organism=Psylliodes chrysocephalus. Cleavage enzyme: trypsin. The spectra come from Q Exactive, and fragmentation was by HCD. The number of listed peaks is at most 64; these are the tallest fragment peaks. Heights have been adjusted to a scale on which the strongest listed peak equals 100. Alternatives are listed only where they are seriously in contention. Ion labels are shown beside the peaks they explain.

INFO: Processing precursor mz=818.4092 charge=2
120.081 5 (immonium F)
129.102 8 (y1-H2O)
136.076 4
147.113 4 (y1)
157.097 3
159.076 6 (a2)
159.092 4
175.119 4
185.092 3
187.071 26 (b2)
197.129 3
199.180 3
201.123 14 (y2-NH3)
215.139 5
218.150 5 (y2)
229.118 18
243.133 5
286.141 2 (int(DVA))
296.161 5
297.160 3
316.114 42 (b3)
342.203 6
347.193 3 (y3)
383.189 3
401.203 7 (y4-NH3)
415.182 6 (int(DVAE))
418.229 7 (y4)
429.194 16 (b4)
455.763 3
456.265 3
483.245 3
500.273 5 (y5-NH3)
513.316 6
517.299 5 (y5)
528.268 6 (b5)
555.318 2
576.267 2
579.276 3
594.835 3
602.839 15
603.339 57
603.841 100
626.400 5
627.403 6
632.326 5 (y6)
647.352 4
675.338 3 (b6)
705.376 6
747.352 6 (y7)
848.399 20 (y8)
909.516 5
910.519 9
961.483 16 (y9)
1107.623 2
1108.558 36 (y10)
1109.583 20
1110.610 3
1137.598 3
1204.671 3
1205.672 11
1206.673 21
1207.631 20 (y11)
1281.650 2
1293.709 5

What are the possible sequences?
GEEIVFITDDVAEAK
ID confidence: high
Probably co-isolated: VELSPPTPADIPQIR/2 at m/z 816.96, with y1 175.119, b2 229.118, b3 342.203, y4 513.316, y5 626.400, y8 909.516, y10 1107.623, y11 1204.671